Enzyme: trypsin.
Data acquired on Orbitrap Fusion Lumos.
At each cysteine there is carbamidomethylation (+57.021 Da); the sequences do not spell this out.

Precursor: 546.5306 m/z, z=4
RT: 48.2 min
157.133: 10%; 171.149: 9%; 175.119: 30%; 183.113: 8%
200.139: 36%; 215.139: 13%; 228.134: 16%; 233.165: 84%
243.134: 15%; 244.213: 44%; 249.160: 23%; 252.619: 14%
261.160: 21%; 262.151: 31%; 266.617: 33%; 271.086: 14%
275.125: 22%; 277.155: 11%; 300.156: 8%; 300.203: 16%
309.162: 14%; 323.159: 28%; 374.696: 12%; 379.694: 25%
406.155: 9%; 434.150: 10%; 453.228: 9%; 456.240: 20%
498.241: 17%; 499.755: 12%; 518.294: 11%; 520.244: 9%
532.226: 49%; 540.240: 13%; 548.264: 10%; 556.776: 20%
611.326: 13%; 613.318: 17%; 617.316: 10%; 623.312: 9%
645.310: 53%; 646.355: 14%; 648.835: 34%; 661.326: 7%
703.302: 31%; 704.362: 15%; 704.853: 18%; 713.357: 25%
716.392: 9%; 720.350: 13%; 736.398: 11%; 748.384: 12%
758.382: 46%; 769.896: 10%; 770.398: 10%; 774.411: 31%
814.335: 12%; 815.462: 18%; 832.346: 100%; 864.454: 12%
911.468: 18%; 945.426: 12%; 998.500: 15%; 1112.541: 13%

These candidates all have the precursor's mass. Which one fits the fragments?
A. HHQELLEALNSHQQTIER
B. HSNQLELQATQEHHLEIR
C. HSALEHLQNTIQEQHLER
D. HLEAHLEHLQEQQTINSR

HHQELLEALNSHQQTIER, candidate A.

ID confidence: 99%
Matched peaks: b5 at 645.310 | b4 at 532.226 | int LN-CO at 200.139 | y11²⁺ at 648.835 | b4²⁺ at 266.617 | y6 at 774.411 | y1 at 175.119 | b5²⁺ at 323.159 | y12²⁺ at 713.357 | b2 at 275.125 | y9²⁺ at 556.776 | y7²⁺ at 456.240 | y7 at 911.468 | y10²⁺ at 613.318 | int LN at 228.134 | int EL at 243.134 | y8 at 998.500 | y5 at 646.355 | y9 at 1112.541 | int TI at 215.139 | y8²⁺ at 499.755 | y4 at 518.294 | y9-NH3²⁺ at 548.264 | y13²⁺+i at 770.398 | a5 at 617.316 | y13²⁺ at 769.896